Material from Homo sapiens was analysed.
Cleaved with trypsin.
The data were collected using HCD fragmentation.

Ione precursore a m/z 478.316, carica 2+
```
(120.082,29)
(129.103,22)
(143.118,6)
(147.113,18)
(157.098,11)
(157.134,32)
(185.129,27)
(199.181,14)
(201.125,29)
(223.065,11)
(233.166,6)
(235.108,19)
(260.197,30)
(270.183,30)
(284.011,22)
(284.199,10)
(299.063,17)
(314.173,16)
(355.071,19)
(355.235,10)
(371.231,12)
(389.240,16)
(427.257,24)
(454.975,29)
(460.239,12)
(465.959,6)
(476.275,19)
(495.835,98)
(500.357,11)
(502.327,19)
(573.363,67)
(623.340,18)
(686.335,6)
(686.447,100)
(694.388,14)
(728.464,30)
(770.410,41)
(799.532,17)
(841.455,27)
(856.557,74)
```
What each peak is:
147.113	y1
260.197	y2
389.240	y3
502.327	y4
573.363	y5
686.447	y6
799.532	y7
856.557	y8
157.098	b2
270.183	b3
371.231	y3-H2O
129.103	a2
284.199	int GIL
314.173	int AIQ(+0.98)
355.235	int GILA
427.257	int LAIQ(+0.98)
Putative peptide: VGILAIQ(+0.98)LK, probability 99%
Formula: C45H82N10O12
Cleavages seen: 8 of 8
Organism: Homo sapiens
Residues the ladder does not order: none